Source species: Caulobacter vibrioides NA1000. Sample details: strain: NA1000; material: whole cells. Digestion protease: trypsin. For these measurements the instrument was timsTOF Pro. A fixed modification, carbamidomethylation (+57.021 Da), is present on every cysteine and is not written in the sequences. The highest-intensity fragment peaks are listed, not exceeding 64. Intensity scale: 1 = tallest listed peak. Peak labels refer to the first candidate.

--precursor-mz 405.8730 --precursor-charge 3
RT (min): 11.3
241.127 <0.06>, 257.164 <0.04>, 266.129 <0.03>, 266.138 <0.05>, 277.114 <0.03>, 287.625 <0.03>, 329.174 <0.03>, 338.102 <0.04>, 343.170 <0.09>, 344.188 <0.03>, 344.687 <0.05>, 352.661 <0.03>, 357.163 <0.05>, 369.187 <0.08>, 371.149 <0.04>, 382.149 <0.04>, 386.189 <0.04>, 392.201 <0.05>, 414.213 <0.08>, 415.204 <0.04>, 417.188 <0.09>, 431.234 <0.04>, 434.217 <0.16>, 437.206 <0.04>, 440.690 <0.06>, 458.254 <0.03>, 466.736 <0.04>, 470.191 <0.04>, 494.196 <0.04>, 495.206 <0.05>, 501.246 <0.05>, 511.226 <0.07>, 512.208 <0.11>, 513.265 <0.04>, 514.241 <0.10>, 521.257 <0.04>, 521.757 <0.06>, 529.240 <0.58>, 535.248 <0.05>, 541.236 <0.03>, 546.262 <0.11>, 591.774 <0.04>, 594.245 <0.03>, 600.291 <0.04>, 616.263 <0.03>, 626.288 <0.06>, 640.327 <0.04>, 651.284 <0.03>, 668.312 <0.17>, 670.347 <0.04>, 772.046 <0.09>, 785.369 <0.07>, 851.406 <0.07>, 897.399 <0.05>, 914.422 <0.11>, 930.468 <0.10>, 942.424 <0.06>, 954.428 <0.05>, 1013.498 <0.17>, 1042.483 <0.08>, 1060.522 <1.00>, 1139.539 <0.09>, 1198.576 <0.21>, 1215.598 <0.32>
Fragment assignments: 434.217 y3 | 266.138 y4 2+ | 344.188 y5 2+ | 930.468 y7 | 414.213 b3 | 529.240 b4 | 343.170 b5 2+ | 942.424 b7 | 521.257 b8 2+ | 257.164 y2-NH3 | 417.188 y3-NH3 | 513.265 y4-H2O | 514.241 y4-NH3 | 670.347 y5-NH3 | 785.369 y6-NH3 | 1042.483 y8-NH3 | 511.226 b4-H2O | 512.208 b4-NH3 | 668.312 b5-NH3 | 501.246 a4 | 1215.598 precursor | 369.187 int DRP
First choice: REQDRPCVR - firm
Modifications: only the fixed ones
Chemical formula: C47H82N20O16S
Precursor error: +2.7 ppm
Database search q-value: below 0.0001
Protein's organism: Caulobacter vibrioides
Precursor neutral mass: 1214.597 Da
Order not fixed by the main ion series: R1-E2